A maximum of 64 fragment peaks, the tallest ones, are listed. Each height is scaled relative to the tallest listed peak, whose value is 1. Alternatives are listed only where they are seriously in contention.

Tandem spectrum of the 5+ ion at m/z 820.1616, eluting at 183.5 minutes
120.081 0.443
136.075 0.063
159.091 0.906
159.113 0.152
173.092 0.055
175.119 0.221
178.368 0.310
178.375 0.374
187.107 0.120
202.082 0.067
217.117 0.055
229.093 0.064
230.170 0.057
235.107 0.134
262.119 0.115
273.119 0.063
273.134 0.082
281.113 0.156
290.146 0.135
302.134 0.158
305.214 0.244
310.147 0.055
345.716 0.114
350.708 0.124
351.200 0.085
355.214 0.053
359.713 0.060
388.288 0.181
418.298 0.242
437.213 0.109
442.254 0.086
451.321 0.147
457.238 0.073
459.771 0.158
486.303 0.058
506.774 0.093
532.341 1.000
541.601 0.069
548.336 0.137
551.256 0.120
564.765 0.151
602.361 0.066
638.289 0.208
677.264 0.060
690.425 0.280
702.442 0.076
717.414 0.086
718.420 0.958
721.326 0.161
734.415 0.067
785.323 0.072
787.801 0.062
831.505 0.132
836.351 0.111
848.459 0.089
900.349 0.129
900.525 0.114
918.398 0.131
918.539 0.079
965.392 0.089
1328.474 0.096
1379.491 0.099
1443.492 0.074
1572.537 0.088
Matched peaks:
imm F: 120.081
imm W: 159.091
internal SV-28: 159.113
y1: 175.119
internal SV: 187.107
internal SN: 202.082
internal NN: 229.093
internal FN: 262.119
y2-17: 273.119
y2: 290.146
internal SVD: 302.134
tag ion: 305.214
b1: 418.298
y3: 437.213
b2: 532.341
internal K[TMTpro]D: 548.336
y4: 551.256
y5: 638.289
a3: 690.425
b3: 718.420
y6-64: 721.326
internal WK[TMTpro]D: 734.415
y6: 785.323
b4: 831.505
y7-64: 836.351
internal NWK[TMTpro]D: 848.459
y7: 900.349
b5-18: 900.525
b5: 918.539
y8-64: 965.392
y11-98: 1328.474
y12-98: 1443.492
y13-98: 1572.537
Best candidate: [TMTpro]-LNWLSVDFNNWK[TMTpro]DWEDDS[Phospho]DEDM[Oxidation]SNFDR, 99%
Mods: a TMTpro tag on the N-terminus, a TMTpro tag on K12, phosphorylation on S18 and oxidation on M22; Elemental formula: C164[13C]14H253N40[15N]4O63PS; Theoretical neutral mass: 4095.7756 Da; Error: -1.0 ppm; Cleavages seen: 12 of 26; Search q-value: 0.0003; Taxon: Mus musculus

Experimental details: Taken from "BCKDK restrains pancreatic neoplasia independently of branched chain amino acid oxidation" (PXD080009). Species: Mus musculus. Recorded for this sample: material: pancreas tissue; extract: phosphopeptide enrichment (Fe-NTA). For digestion, trypsin was used. Acquired on Orbitrap Fusion Lumos with HCD.